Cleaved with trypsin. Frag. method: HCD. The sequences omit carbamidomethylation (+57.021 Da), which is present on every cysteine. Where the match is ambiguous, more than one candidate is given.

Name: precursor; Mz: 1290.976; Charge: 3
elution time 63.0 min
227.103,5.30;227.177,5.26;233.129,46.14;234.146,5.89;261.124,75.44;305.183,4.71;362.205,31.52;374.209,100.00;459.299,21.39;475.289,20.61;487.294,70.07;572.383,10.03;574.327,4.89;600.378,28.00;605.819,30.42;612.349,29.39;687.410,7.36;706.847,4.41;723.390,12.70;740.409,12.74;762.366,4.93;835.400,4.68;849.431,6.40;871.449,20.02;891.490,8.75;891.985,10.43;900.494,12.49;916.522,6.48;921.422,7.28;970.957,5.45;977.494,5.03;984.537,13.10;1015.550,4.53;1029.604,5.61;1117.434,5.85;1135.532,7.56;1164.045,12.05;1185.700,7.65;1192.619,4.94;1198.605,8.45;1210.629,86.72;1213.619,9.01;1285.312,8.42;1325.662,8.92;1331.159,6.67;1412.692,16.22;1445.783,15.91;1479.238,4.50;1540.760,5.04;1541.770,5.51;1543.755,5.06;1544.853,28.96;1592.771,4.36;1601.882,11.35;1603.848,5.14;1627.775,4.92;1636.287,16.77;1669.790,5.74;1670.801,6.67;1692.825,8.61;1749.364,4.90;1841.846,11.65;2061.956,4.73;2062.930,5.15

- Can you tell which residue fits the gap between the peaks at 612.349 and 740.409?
  Gap 128.060: glutamine (Q), residue mass 128.059.

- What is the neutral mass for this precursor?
  3869.906 Da; that is (m/z − 1.00728) times 3.

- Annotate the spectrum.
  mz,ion
234.146,y2 +SK
305.183,y3 +A
362.205,y4 +G
475.289,y5 +L
612.349,y6 +H
740.409,y7 +Q
871.449,y8 +M
984.537,y9 +L
1210.629,y11 +PE
605.819,y11++
1325.662,y12 +D
1412.692,y13 +S
706.847,y13++
1540.760,y14 +Q
1669.790,y15 +E
835.400,y15++
1841.846,y17 +GD
921.422,y17++
970.957,y18++ +V
1135.532,y21++ +PTM
1164.045,y22++ +G
1592.771,y29++
1636.287,y30++ +S
1692.825,y31++ +I
1749.364,y32++ +L
261.124,b2 +PY
374.209,b3 +L
487.294,b4 +L
600.378,b5 +I
687.410,b6 +S
916.522,b8 +TQ
1029.604,b9 +I
1185.700,b10 +R
1445.783,b12 +ME
1544.853,b13 +V
1601.882,b14 +G
900.494,b16++ +PT
1015.550,b18++ +MV
1331.159,b24++
1192.619,y11-H2O
762.366,y14-NH3++
1627.775,y30-NH3++
891.490,b16-H2O++
891.985,b16-NH3++
233.129,a2
459.299,a4
572.383,a5
1285.312,precursor-NH3+++
227.103,int PE
227.177,int LL
1541.770,y14 iso1
1670.801,y15 iso1

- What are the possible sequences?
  {"PYLLISTQIRMEVGPTMVGDEQSDPELMQHLGASK": "99%"}

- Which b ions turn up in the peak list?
  b2, b3, b4, b5, b6, b8, b9, b10, b12, b13, b14, b16, b18 and b24.